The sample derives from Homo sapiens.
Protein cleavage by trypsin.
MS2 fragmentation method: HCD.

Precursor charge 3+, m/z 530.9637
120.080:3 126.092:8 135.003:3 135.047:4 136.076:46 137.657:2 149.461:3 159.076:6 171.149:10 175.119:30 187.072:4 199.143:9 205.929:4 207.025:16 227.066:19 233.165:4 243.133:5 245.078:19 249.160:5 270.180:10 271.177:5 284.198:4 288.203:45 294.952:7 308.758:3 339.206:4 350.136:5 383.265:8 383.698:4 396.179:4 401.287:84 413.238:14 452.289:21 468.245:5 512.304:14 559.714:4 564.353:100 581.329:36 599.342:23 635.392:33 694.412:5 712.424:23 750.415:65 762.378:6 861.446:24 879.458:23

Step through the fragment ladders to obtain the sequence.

Neutral mass 1589.869 Da (precursor m/z 530.9637, 3+).

y ladder as read from the C-terminus, with water plus a proton (19.018) as the base:
y1 175.119: +156.101 = R
y2 288.203: +113.084 = L/I
y3 401.287: +113.084 = L/I
y4 564.353: +163.066 = Y
y5 635.392: +71.039 = A
y6 750.415: +115.023 = D
y7 879.458: +129.043 = E
Last y ion to whole peptide (MH+): 711.42 = a stretch that the mass alone does not identify

Series: b; read from: N-terminus; start: a proton (1.007):
b2 270.180: +269.173 = a gap (could be L/I + R, in either order)
b3 383.265: +113.085 = L/I
b4 512.304: +129.039 = E
b5 599.342: +87.038 = S
b6 712.424: +113.082 = L/I

Together the steps give [gap 269.173]LESLEDAYLLR, with each open stretch written as its mass. L stands for leucine or isoleucine, which have the same mass.

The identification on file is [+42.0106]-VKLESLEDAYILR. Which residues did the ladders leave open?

[+42.0106]-VK accounts for the 269.173 gap (calc. 269.174).
Its calculated mass is 1589.866 Da, and the precursor gives 1589.869.

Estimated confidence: high, 99%
Interpreted peaks:
- 564.353: y4
- 401.287: y3
- 750.415: y6
- 136.076: Y immonium
- 288.203: y2
- 581.329: b5-H2O
- 635.392: y5
- 175.119: y1
- 861.446: y7-H2O
- 712.424: b6
- 599.342: b5
- 879.458: y7
- 245.078: internal ED
- 227.066: internal ED-H2O
- 512.304: b4
- 270.180: b2
- 383.265: b3
- 159.076: internal DA-CO
- 694.412: b6-H2O
- 271.177: y2-NH3
- 243.133: internal LE
- 350.136: internal DAY
- 187.072: internal DA